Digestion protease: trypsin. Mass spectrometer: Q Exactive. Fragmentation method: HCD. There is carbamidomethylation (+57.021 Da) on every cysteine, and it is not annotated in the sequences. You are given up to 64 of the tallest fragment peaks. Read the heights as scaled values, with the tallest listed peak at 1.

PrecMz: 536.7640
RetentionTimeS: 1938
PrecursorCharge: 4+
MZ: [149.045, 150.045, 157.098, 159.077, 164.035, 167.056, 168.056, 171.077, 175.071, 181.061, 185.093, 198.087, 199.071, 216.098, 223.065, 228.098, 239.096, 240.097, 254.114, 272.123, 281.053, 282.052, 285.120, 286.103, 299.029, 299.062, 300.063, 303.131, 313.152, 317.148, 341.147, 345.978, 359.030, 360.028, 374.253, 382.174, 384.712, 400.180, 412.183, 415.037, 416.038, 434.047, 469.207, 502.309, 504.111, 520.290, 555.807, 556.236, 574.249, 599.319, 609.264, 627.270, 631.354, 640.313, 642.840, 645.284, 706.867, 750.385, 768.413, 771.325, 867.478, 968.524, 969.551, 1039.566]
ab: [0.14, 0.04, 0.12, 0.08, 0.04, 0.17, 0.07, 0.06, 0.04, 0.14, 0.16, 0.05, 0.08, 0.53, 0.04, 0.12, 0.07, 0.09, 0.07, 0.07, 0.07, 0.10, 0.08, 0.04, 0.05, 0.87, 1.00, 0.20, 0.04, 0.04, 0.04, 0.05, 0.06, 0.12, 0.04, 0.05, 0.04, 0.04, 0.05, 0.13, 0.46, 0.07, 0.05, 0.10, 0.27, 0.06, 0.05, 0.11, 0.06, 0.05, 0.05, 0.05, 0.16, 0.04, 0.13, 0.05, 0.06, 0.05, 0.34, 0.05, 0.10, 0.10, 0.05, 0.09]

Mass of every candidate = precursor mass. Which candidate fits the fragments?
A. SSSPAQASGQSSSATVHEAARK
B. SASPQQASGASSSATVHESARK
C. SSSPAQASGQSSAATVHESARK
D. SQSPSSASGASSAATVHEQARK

The answer is D, SQSPSSASGASSAATVHEQARK.

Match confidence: 99%
Fragment ions: b2-H2O (198.087), b2-NH3 (199.071), b2 (216.098), internal-SPS-H2O (254.114), internal-SPS (272.123), b3-H2O (285.120), b3-NH3 (286.103), b3 (303.131), internal-QSP (313.152), internal-ASSA (317.148), y3 (374.253), b4-H2O (382.174), y6++ (384.712), b4 (400.180), b5-H2O (469.207), y4 (502.309), y9++ (520.290), y10++ (555.807), b6-H2O (556.236), b6 (574.249), y11++ (599.319), b7-H2O (627.270), y5 (631.354), y12++ (642.840), b7 (645.284), y14++ (706.867), y15++ (750.385), y6 (768.413), b9-H2O (771.325), y7 (867.478), y8 (968.524), y9 (1039.566)